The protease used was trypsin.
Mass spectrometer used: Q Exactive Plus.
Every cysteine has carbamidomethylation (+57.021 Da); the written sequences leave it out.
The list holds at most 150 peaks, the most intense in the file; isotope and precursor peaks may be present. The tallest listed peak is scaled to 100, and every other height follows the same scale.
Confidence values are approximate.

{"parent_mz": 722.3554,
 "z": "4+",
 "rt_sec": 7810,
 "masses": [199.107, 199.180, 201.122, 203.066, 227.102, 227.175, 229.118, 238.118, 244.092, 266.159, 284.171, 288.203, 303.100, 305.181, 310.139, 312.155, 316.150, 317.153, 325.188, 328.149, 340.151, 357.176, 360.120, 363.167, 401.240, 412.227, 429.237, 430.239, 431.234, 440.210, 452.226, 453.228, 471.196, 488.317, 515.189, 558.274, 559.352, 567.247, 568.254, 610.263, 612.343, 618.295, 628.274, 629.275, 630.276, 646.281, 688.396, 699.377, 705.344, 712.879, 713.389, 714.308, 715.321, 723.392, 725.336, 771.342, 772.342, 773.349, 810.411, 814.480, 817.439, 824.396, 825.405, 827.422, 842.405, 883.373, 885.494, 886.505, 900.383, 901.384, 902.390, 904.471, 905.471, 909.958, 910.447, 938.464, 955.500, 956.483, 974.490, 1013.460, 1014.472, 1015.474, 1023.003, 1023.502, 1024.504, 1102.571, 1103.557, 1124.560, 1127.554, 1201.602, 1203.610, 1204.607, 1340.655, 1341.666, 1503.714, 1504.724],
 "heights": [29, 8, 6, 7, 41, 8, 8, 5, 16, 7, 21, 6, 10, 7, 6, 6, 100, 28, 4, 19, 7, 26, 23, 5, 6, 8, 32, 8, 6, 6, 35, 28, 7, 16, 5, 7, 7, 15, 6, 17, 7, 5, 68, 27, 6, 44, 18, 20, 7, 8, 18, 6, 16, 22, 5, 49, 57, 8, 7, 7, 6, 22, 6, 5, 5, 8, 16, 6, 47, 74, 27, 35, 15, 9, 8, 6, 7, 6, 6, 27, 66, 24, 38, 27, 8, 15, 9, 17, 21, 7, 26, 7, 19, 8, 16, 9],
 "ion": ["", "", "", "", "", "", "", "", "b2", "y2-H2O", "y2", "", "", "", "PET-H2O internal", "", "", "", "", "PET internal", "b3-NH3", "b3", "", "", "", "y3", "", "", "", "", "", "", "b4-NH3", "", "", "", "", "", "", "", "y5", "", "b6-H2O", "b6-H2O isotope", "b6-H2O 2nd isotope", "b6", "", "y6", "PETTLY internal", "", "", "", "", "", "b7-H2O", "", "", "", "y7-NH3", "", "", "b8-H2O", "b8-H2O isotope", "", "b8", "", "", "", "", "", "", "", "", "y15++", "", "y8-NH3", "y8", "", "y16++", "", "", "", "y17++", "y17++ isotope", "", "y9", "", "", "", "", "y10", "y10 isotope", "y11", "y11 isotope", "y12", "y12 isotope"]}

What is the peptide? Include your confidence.
QDIMGTPVPETTLYHTFQQSSLQHK (99%)

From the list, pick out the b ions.
b2, b3, b6 and b8.

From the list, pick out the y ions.
y2, y3, y5, y6, y8, y9, y10, y11, y12, y15, y16 and y17.

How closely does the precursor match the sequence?
m/z calculated: 722.3577. Resulting error: -3.2 ppm.